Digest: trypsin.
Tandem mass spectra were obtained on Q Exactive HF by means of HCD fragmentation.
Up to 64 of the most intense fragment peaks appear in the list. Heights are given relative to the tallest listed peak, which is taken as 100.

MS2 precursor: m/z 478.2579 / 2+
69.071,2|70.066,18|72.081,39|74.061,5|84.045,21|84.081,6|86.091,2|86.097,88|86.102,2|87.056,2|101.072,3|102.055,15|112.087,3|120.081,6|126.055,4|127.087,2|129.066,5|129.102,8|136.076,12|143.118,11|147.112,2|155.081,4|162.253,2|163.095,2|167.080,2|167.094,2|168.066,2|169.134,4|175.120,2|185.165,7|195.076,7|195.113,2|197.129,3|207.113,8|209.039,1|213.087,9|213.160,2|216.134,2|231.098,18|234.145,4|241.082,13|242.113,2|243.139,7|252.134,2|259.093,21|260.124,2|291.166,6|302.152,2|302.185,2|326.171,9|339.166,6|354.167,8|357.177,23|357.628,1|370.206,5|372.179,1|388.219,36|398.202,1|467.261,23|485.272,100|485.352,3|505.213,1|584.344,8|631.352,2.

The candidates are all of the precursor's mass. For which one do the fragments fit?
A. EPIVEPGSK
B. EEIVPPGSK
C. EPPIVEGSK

Final answer: B, EEIVPPGSK.

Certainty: 99%
Fragment ions: 70.07 = Imm-P | 72.08 = Imm-V | 84.05 = Imm-E-H2O | 84.08 = Imm-K-NH3 | 86.10 = Imm-L/I | 102.06 = a1 | 127.09 = int PG-CO | 129.10 = y1-H2O | 147.11 = y1 | 155.08 = int PG | 169.13 = int VP-CO | 185.17 = int IV-CO | 195.11 = int PP | 197.13 = int VP | 213.16 = int IV | 216.13 = y2-H2O | 231.10 = a2 | 234.15 = y2 | 241.08 = b2-H2O | 242.11 = int PGS | 243.14 = y5²⁺ | 252.13 = int PPG | 259.09 = b2 | 291.17 = y3 | 339.17 = int PPGS | 354.17 = b3-H2O | 370.21 = y4-H2O | 372.18 = b3 | 388.22 = y4 | 467.26 = y5-H2O | 485.27 = y5 | 584.34 = y6